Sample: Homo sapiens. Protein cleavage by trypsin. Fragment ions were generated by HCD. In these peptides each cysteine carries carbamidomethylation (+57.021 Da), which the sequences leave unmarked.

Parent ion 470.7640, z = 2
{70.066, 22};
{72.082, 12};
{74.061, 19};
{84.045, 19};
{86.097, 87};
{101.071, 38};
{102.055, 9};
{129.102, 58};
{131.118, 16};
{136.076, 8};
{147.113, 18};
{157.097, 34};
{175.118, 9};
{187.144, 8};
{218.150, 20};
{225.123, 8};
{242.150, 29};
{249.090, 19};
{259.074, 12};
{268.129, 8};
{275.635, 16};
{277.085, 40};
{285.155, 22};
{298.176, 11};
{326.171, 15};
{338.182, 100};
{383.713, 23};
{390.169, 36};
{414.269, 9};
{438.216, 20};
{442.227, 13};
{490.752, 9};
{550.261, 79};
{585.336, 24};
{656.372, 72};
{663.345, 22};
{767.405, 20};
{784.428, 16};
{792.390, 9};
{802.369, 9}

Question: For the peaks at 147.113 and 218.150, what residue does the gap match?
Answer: The spacing comes out at 71.037. That corresponds to alanine (A), residue mass 71.037.

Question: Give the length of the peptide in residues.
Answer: A total of 9 residues.

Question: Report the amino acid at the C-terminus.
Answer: Lysine, i.e. K.

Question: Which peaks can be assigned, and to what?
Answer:
| m/z | ion |
|---|---|
| 147.113 | y1 +K |
| 218.150 | y2 +A |
| 414.269 | y4 +PV |
| 585.336 | y6 +NG |
| 656.372 | y7 +A |
| 784.428 | y8 +Q |
| 157.097 | b1 +[+43.0058]-L |
| 285.155 | b2 +Q |
| 767.405 | y8-17 |
| 268.129 | b2-17 |
| 338.182 | b3-18 |
| 129.102 | a1 |
| 70.066 | immonium P |
| 72.082 | immonium V |
| 84.045 | immonium Q-17 |
| 86.097 | immonium L/I |
| 101.071 | immonium Q |

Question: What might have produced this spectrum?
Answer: {"[+43.0058]-LQANGPVAK": "99%"}

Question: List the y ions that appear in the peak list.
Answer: y1, y2, y4, y6, y7 and y8.

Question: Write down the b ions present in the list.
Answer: b1 and b2.

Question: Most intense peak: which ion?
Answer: For m/z 338.182, the assignment is b3-18: the first 3 residues (LQA), charge 1+ after loss of water.

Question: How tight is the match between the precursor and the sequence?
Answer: Error -0.4 ppm vs. calculated m/z 470.7642.